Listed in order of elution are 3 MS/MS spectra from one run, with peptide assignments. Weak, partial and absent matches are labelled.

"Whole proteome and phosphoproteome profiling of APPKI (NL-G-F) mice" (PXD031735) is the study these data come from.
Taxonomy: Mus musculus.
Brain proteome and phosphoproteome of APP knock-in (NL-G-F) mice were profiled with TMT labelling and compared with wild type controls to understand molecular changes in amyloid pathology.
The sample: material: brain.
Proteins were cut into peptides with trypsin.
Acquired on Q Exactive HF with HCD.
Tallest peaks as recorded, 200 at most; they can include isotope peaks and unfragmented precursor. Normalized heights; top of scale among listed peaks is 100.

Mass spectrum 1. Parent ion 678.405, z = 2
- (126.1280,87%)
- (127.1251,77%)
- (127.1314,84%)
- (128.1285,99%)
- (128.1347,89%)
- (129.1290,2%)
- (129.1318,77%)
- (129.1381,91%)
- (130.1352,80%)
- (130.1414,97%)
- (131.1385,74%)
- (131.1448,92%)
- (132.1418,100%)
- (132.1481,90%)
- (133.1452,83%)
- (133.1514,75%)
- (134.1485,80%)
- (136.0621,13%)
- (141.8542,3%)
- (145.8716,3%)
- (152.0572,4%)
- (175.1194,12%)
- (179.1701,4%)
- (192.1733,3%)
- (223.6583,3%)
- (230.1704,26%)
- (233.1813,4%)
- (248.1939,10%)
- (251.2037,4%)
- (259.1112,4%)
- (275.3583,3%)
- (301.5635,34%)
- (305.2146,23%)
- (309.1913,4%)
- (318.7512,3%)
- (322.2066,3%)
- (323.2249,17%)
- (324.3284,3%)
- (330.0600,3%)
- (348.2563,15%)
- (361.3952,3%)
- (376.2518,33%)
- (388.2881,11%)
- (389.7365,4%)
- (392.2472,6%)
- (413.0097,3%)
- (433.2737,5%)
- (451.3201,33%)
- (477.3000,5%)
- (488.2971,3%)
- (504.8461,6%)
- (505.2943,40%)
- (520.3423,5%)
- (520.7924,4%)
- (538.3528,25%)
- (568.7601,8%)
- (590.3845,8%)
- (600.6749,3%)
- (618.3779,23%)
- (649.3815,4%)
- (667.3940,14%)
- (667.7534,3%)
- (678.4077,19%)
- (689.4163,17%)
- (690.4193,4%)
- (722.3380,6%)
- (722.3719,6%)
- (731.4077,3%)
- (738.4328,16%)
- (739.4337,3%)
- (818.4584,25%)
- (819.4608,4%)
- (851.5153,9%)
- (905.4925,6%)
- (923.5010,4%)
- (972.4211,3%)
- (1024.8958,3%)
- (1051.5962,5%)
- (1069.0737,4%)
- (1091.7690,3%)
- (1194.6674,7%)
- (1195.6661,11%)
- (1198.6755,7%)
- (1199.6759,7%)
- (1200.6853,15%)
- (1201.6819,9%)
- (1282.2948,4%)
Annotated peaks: 451.32 is y1, 538.35 is y2, 667.39 is y3, 738.43 is y4, 851.52 is y5, 376.25 is b1, 505.29 is b2, 618.38 is b3, 689.42 is b4, 818.46 is b5, 905.49 is b6, 520.34 is y2-H2O, 649.38 is y3-H2O, 348.26 is a1, 477.30 is a2, 590.38 is a3, 678.41 is p²⁺, 305.21 is tag ion, 126.13 is reporter ion, 127.13 is reporter ion, 127.13 is reporter ion, 128.13 is reporter ion, 128.13 is reporter ion, 129.13 is reporter ion, 129.13 is reporter ion, 129.14 is reporter ion, 130.14 is reporter ion, 130.14 is reporter ion, 131.14 is reporter ion, 131.14 is reporter ion, 132.14 is reporter ion, 132.15 is reporter ion, 133.15 is reporter ion, 133.15 is reporter ion, 134.15 is reporter ion, 690.42 is b4 iso1, 739.43 is y4 iso1, 819.46 is b5 iso1
Candidate: (tmtpro)-AELAESK(tmtpro) (prob. 0.45); else (tmtpro)-AEIAESK(tmtpro) (prob. 0.45)

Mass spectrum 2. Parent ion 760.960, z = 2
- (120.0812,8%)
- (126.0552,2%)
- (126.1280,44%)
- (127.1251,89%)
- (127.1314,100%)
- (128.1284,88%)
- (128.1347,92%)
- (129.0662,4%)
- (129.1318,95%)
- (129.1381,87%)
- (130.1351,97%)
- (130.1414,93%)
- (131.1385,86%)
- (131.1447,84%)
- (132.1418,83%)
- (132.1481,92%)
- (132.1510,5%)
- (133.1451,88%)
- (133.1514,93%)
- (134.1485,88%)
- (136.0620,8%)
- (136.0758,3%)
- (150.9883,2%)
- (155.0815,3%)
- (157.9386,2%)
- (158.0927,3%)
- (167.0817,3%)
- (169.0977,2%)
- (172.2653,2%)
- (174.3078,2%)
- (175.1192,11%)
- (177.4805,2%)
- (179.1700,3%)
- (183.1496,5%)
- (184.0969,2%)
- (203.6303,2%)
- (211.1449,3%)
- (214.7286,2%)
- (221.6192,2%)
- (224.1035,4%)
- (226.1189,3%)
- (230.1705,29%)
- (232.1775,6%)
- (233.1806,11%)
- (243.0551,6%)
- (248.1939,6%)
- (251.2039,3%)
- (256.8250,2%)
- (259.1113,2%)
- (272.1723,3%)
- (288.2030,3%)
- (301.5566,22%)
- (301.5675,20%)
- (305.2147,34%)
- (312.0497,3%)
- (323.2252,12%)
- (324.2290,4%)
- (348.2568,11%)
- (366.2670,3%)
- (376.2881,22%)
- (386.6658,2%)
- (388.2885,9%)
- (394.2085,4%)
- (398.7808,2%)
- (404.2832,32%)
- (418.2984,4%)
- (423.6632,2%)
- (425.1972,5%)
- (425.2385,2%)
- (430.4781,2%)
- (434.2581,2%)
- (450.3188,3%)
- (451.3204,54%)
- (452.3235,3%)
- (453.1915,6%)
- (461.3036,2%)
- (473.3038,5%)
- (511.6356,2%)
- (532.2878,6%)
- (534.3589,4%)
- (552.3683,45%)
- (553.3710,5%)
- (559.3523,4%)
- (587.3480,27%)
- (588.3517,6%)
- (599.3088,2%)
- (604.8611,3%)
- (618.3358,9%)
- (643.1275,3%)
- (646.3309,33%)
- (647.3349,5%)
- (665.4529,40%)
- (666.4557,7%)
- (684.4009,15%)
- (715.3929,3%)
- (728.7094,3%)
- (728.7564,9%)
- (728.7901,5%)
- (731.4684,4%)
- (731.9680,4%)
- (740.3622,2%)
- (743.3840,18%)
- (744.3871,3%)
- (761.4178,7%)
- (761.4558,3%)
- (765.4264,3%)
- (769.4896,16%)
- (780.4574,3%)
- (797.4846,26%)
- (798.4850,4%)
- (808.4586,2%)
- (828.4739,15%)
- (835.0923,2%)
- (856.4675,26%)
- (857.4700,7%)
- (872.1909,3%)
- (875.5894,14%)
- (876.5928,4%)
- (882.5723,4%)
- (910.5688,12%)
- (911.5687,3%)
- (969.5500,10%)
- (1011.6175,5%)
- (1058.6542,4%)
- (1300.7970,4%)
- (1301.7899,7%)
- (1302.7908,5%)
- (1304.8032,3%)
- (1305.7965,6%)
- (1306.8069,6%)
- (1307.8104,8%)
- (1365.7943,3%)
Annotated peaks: 451.32 is y1, 552.37 is y2, 665.45 is y3, 418.30 is b1, 599.31 is b2, 856.47 is b4, 969.55 is b5, 534.36 is y2-H2O, 305.21 is tag ion, 126.13 is reporter ion, 127.13 is reporter ion, 127.13 is reporter ion, 128.13 is reporter ion, 128.13 is reporter ion, 129.13 is reporter ion, 129.14 is reporter ion, 130.14 is reporter ion, 130.14 is reporter ion, 131.14 is reporter ion, 131.14 is reporter ion, 132.14 is reporter ion, 132.15 is reporter ion, 132.15 is reporter ion, 133.15 is reporter ion, 133.15 is reporter ion, 134.15 is reporter ion, 452.32 is y1 iso1, 553.37 is y2 iso1, 666.46 is y3 iso1, 857.47 is b4 iso1
Candidate: (tmtpro)-IT(ph)RTITK(tmtpro) (prob. 0.50)

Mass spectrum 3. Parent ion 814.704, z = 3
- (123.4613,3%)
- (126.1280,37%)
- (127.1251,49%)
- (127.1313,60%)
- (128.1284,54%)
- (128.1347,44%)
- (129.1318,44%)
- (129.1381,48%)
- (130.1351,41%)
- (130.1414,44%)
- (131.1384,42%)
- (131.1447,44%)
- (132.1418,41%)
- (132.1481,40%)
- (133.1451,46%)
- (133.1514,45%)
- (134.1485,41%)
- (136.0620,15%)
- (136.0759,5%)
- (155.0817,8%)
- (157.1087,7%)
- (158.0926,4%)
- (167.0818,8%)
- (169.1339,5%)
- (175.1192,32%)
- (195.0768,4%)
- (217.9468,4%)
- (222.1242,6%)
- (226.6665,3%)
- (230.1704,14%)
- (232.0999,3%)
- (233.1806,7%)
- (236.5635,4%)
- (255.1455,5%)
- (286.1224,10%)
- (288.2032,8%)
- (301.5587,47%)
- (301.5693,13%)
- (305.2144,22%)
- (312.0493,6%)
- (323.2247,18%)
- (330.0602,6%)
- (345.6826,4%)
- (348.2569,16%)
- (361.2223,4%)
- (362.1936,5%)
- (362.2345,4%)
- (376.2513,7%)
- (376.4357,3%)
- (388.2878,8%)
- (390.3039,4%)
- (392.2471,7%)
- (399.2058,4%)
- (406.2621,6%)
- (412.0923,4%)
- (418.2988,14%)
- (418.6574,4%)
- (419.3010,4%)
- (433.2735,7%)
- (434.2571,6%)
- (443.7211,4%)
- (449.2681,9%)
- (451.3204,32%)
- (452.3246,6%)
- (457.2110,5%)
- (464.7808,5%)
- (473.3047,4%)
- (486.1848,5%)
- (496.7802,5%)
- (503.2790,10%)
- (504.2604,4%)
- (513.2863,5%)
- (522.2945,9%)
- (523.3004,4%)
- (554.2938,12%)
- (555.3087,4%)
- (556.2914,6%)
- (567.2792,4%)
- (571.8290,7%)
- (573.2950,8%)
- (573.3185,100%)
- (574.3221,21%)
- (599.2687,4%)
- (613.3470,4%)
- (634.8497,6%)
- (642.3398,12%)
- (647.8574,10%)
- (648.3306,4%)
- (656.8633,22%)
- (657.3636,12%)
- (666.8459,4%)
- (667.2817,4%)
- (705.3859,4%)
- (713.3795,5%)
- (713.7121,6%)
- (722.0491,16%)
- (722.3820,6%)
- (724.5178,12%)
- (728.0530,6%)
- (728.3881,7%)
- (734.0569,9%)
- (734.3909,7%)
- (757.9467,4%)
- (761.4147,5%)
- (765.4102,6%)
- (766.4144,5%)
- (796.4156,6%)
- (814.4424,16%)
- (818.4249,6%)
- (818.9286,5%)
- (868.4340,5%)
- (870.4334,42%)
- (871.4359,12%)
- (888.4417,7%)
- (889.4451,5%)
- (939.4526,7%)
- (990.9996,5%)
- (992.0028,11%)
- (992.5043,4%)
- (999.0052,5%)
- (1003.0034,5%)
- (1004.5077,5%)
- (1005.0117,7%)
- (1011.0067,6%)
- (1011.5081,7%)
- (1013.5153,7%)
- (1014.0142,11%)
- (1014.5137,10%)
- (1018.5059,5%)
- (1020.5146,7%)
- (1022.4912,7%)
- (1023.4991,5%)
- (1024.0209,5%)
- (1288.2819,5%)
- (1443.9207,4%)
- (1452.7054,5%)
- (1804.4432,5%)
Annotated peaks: 175.12 is y1, 288.20 is y2, 573.32 is y5, 567.28 is b2, 362.19 is b3²⁺, 554.29 is b7²⁺, 157.11 is y1-H2O, 158.09 is y1-NH3, 556.29 is y5-NH3, 642.34 is y6-H3PO4, 870.43 is y8-H3PO4, 503.28 is b2-CH4SO, 286.12 is PGM internal, 399.21 is PGML internal, 305.21 is tag ion, 126.13 is reporter ion, 127.13 is reporter ion, 127.13 is reporter ion, 128.13 is reporter ion, 128.13 is reporter ion, 129.13 is reporter ion, 129.14 is reporter ion, 130.14 is reporter ion, 130.14 is reporter ion, 131.14 is reporter ion, 131.14 is reporter ion, 132.14 is reporter ion, 132.15 is reporter ion, 133.15 is reporter ion, 133.15 is reporter ion, 134.15 is reporter ion, 574.32 is y5 iso1, 871.44 is y8-H3PO4 iso1
Candidate: (tmtpro)-M(ox)DRPSISVTS(ph)PMS(ph)PGMLR (prob. 0.70); else (tmtpro)-M(ox)DRPSISVT(ph)SPMS(ph)PGMLR (prob. 0.05)